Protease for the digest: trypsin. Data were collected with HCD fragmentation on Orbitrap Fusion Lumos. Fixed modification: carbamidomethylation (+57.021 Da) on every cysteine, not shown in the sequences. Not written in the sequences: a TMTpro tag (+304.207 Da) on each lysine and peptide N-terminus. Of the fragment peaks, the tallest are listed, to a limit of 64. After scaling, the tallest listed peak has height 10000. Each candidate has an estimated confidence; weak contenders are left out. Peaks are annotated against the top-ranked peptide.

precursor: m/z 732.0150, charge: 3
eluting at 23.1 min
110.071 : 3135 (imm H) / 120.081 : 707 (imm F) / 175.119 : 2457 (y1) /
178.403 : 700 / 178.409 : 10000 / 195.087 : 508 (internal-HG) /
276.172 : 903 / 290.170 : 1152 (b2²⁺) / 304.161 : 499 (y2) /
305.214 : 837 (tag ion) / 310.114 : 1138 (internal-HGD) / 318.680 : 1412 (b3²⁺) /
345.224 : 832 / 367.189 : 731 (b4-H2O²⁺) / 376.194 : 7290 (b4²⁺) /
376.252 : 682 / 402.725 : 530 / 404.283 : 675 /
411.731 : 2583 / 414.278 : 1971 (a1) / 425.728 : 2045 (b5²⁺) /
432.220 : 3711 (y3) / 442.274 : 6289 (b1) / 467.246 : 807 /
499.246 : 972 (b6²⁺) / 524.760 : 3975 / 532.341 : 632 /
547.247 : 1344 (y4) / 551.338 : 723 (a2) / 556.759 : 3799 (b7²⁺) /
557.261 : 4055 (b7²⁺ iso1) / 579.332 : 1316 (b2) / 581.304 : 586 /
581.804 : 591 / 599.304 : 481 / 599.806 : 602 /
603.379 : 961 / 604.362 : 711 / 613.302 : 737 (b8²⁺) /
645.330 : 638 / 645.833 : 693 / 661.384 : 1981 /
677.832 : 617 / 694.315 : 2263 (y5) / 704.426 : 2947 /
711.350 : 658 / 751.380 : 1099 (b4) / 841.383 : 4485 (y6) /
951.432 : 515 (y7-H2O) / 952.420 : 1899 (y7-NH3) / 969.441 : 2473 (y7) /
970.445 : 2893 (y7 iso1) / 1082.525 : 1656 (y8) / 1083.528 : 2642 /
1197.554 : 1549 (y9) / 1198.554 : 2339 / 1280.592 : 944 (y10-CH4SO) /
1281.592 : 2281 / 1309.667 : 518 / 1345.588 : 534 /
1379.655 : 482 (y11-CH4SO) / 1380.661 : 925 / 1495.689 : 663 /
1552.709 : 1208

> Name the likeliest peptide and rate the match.
HHGDVM[Oxidation]DLQFFDQER, probability 99%

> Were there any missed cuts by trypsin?
No.